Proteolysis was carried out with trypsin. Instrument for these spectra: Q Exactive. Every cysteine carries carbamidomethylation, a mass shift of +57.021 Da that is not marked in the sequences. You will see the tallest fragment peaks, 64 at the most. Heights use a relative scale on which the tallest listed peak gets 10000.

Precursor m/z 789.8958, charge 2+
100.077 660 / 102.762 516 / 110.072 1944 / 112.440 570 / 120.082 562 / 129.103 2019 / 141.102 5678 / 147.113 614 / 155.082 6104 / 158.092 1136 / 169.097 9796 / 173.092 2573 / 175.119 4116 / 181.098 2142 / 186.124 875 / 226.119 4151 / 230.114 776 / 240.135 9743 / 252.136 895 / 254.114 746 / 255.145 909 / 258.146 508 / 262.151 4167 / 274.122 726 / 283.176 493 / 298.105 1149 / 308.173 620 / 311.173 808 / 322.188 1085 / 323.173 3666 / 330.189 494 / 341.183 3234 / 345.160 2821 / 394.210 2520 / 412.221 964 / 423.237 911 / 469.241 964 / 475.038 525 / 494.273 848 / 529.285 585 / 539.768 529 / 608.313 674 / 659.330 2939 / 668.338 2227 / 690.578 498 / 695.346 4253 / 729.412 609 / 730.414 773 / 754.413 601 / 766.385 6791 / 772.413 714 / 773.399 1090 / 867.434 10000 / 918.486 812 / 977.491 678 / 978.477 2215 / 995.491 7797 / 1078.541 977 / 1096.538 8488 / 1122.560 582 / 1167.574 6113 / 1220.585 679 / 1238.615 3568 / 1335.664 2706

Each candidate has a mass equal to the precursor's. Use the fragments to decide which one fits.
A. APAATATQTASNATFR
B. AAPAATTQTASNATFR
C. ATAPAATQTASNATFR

Selected: C, ATAPAATQTASNATFR. b and y ions that find a matching peak: 15 for A, 12 for B and 17 for C.

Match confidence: 99%
Assignments: y1 (175.119), y2 (322.188), y3 (423.237), y4 (494.273), y5 (608.313), y6 (695.346), y7 (766.385), y8 (867.434), y9 (995.491), y10 (1096.538), y11 (1167.574), y12 (1238.615), y13 (1335.664), y13^2 (668.338), b2 (173.092), b4 (341.183), b5 (412.221), y1-NH3 (158.092), y10-H2O^2 (539.768), y13-H2O^2 (659.330), b2-H2O (155.082), b3-H2O (226.119), b4-H2O (323.173), b5-H2O (394.210), AP-CO internal (141.102), AP internal (169.097), TQ internal (230.114), APA internal (240.135), APAA internal (311.173), PAATQ internal (469.241), imm(F) (120.082)